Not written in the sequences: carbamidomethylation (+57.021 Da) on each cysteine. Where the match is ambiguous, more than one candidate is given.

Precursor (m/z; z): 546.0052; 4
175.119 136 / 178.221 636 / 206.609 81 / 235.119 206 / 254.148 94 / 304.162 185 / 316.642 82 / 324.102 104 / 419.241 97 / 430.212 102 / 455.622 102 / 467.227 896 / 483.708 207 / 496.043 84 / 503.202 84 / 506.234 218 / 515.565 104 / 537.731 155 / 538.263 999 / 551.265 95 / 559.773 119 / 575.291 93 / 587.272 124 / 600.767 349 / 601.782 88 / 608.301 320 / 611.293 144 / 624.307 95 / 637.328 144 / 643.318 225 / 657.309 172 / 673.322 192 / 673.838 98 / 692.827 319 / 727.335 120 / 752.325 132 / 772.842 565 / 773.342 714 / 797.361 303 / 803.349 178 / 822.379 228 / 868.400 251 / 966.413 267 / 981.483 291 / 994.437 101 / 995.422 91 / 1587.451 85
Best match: YCEK(+114.04)RDPHLACVAYER 0.99
PTMs: a diglycine remnant of ubiquitin on K4
Backbone bonds with an ion: 12 of 15
Observed mass: 2179.992 Da
Identified fragments:
175.119 136 y1 / 178.221 636 unassigned / 206.609 81 unassigned / 235.119 206 int(PH) / 254.148 94 unassigned / 304.162 185 y2 / 316.642 82 unassigned / 324.102 104 b2 / 419.241 97 int(PHLA) / 430.212 102 unassigned / 455.622 102 unassigned / 467.227 896 y3 / 483.708 207 b6^2 / 496.043 84 unassigned / 503.202 84 unassigned / 506.234 218 unassigned / 515.565 104 b11^3 / 537.731 155 unassigned / 538.263 999 y4 / 551.265 95 y9-NH3^2 / 559.773 119 y9^2 / 575.291 93 unassigned / 587.272 124 unassigned / 600.767 349 b8^2 / 601.782 88 unassigned / 608.301 320 y10^2 / 611.293 144 unassigned / 624.307 95 unassigned / 637.328 144 y5 / 643.318 225 int(EK(+114.04)RD) / 657.309 172 b9^2 / 673.322 192 y15^3 / 673.838 98 unassigned / 692.827 319 b10^2 / 727.335 120 unassigned / 752.325 132 unassigned / 772.842 565 b11^2 / 773.342 714 b11^2 isotope / 797.361 303 y6 / 803.349 178 unassigned / 822.379 228 b12^2 / 868.400 251 y7 / 966.413 267 b6 / 981.483 291 y8 / 994.437 101 unassigned / 995.422 91 unassigned / 1587.451 85 unassigned

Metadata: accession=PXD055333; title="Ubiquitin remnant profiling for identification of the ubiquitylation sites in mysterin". This sample is of Homo sapiens origin. Sample conditions: strain: HEK293T; material: cells; extract: K-ε-GG ubiquitin remnant peptide enrichment. Digestion was done with trypsin. Data were collected with HCD fragmentation on Orbitrap Fusion Lumos.